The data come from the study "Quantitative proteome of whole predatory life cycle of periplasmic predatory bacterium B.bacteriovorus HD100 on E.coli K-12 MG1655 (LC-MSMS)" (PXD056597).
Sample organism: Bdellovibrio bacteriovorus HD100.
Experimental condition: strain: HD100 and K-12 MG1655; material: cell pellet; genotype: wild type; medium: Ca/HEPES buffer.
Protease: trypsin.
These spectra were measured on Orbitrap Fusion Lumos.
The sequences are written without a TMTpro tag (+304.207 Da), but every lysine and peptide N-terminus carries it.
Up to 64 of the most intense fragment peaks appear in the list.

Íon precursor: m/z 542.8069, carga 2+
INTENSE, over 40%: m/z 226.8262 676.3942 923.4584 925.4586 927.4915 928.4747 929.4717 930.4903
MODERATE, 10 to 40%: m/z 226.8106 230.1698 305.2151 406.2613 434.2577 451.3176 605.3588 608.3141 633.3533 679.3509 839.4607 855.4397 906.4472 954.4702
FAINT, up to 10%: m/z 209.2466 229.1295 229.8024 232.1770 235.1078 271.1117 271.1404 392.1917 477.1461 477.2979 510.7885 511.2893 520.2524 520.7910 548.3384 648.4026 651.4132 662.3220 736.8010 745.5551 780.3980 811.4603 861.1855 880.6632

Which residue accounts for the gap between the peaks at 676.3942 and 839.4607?
For a gap of 163.0665, the match is tyrosine (Y), with residue mass 163.0633.

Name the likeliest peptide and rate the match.
TAAGAYAR
Est. probability: 99%
Lower-ranked matches: nothing close

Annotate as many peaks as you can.
y2-NH3+ at 229.1295, int AAGA at 271.1404, tag ion at 305.2151, y3-NH3+ at 392.1917, b1+ at 406.2613, b2+ at 477.2979, y5-NH3+ at 520.2524, b3+ at 548.3384, b4+ at 605.3588, y6+ at 608.3141, a5+ at 648.4026, y7-NH3+ at 662.3220, b5+ at 676.3942, y7+ at 679.3509, a6+ at 811.4603, b6+ at 839.4607

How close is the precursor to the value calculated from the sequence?
Theoretical m/z 542.8072; mass error -0.5 ppm.

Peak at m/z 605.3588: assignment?
Peak m/z 605.3588 -> b4+: the first 4 residues (TAAG), charge 1+.

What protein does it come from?
Putative glutamine transport system permease protein GlnP (glnP, Q6MPM4), residues 207 to 214.